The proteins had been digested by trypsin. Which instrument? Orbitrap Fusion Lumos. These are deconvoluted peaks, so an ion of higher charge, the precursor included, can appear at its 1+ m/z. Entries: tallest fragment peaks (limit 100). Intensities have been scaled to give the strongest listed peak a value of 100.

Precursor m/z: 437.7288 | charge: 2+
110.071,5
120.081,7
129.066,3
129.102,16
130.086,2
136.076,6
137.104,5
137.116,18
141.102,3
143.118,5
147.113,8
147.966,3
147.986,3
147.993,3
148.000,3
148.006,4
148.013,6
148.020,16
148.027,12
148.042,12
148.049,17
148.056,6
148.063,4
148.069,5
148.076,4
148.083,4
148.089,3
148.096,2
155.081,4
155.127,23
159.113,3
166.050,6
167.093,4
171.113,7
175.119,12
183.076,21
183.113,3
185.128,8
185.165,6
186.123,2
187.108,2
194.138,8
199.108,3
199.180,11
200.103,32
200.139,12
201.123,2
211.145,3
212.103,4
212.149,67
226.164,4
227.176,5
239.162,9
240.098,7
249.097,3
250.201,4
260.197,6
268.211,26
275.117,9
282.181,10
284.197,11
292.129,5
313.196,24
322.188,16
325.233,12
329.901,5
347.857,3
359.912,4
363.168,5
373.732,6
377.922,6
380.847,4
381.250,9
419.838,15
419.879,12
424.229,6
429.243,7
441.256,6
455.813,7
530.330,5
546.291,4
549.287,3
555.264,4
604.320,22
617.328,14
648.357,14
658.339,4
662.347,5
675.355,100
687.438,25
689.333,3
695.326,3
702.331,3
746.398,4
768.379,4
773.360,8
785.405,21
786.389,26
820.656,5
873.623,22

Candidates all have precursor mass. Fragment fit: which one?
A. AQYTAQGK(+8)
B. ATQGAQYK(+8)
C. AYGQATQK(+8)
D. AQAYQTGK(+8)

Best fit: D
Tally of matched b and y ions: 5 for A, 1 for B, 2 for C and 7 for D.

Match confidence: 99%
What each peak is:
155.127	y1 +K(+8)
212.149	y2 +G
313.196	y3 +T
441.256	y4 +Q
604.320	y5 +Y
675.355	y6 +A
200.103	b2 +AQ
137.116	y1-H2O
194.138	y2-H2O
424.229	y4-NH3
785.405	y7-H2O
786.389	y7-NH3
183.076	b2-NH3
363.168	int. QAY
136.076	Y immonium